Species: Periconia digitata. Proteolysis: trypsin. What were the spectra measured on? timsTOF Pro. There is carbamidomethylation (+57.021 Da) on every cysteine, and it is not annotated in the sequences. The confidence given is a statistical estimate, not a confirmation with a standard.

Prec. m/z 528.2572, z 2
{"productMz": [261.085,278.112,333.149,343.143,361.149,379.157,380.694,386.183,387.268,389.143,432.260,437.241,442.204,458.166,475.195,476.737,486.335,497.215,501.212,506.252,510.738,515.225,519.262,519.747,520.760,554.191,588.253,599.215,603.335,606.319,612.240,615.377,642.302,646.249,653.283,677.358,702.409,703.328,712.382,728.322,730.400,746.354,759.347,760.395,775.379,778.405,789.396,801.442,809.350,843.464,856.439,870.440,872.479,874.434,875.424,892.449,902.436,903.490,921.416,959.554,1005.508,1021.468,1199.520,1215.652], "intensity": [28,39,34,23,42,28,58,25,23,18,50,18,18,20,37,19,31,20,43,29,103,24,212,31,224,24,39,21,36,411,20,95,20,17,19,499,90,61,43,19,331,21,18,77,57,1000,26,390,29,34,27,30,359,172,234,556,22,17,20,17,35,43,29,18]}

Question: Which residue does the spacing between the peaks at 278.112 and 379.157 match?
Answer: The gap equals 101.045 and corresponds to threonine (T), which has a residue mass of 101.048.

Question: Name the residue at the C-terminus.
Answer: Lysine (K)

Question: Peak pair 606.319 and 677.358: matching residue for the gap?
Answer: Between the peaks lies a gap of 71.039, matching alanine (A), for which the residue mass is 71.037.

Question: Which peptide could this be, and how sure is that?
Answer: YNTASSWVK
Certainty: high, 99%
Lower-ranked matches: none close

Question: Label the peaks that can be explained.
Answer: b2-17 (261.085); b2 (278.112); b3-18 (361.149); b3 (379.157); y3 (432.260); precursor-17^2+ (519.747); y5 (606.319); y6 (677.358); y7-18 (760.395); y7 (778.405); y8-18 (874.434); y8-17 (875.424); y8 (892.449)

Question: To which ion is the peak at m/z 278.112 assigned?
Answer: Peak at m/z 278.112, assigned b2: the first 2 residues (YN), charge 1+.

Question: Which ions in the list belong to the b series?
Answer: b2 and b3.

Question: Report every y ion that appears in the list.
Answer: y3, y5, y6, y7 and y8.